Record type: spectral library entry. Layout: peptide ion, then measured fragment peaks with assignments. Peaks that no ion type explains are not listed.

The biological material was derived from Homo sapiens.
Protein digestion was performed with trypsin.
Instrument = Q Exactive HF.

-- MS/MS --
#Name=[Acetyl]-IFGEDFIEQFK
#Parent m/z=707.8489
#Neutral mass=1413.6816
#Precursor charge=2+
m/z (Th) | Relative | Annotation
120.0811 | 225 | Imm-F
128.1071 | 999 | a1
129.1022 | 37 | y1-H2O
147.1130 | 27 | y1
187.0723 | 25 | GE internal
258.1064 | 35 | EQ internal
263.1011 | 24 | DF internal
275.1758 | 410 | a2
285.1595 | 105 | b2-H2O
294.1808 | 55 | y2
302.0973 | 34 | GED internal
303.1691 | 101 | b2
360.1898 | 64 | b3
404.2276 | 51 | y3-H2O
405.2160 | 50 | y3-NH3
422.2399 | 99 | y3
449.1649 | 55 | FGED internal
533.2740 | 47 | y4-H2O
551.2793 | 172 | y4
604.2635 | 57 | b5
664.3628 | 40 | y5
811.4321 | 105 | y6
926.4487 | 127 | y7
1055.5034 | 48 | y8
1112.5365 | 413 | y9
1259.5858 | 133 | y10
Conf.: strong, 85%

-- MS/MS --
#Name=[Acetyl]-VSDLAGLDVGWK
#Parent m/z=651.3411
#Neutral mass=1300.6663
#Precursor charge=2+
m/z (Th) | Relative | Annotation
114.0918 | 934 | a1
129.1024 | 82 | y1-H2O
147.1128 | 120 | y1
159.0914 | 98 | Imm-W
201.1229 | 397 | a2
211.1063 | 237 | b2-H2O
229.1178 | 132 | b2
326.1342 | 563 | b3-H2O
333.1882 | 66 | y2
344.1448 | 999 | b3
390.2118 | 357 | y3
457.2321 | 113 | b4
489.2805 | 412 | y4
774.4160 | 468 | y7
845.4531 | 659 | y8
958.5421 | 91 | y9
1073.5669 | 128 | y10
1160.5776 | 132 | y11
Conf.: strong, 85%